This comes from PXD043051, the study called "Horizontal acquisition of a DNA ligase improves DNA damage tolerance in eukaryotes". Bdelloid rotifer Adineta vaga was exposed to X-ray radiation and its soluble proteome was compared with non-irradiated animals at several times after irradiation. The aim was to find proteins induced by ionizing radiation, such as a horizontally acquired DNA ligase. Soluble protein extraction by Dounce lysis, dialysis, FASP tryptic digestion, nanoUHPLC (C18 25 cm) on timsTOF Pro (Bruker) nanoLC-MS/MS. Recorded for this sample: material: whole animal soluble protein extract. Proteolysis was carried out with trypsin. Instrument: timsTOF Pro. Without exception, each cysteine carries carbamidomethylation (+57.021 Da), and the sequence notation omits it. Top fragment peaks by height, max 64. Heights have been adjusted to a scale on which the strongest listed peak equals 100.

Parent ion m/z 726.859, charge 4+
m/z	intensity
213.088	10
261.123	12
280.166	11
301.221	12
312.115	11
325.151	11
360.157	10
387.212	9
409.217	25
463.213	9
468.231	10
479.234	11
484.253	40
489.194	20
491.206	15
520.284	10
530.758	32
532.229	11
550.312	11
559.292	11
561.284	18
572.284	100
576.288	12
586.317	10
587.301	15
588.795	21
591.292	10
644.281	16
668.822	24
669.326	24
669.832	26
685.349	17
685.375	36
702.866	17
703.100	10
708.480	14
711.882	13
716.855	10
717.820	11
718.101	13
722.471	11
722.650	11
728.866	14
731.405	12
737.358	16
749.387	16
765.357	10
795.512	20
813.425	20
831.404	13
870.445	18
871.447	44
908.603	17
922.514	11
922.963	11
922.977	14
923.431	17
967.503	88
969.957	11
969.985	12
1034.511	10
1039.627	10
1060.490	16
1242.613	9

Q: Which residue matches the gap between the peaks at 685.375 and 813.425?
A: With a residue mass of 128.059, glutamine (Q) matches the gap of 128.050.

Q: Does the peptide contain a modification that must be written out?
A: No reportable modification.

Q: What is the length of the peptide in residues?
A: 23 residues in total.

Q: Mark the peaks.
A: 409.22 = y_3 +AYR, 572.28 = y_4 +Y, 685.38 = y_5 +I, 813.43 = y_6 +Q, 870.45 = y_7 +G, 967.50 = y_8 +P, 484.25 = y_8^2, 922.96 = y_15^2, 737.36 = b_6, 923.43 = b_7 +W, 1060.49 = b_8 +H, 530.76 = b_8^2, 587.30 = b_9^2 +I, 668.82 = b_10^2 +Y, 831.40 = b_13^2 +LPD, 716.86 = b_11-17^2, 213.09 = internal PD, 360.16 = internal PDF, 550.31 = internal IWHI, 669.33 = b_10^2+i, 669.83 = b_10^2+2i

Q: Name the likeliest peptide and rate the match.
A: EQTHQIWHIYLPDFEPGQIYAYR
Match probability: 0.99
Competing matches: none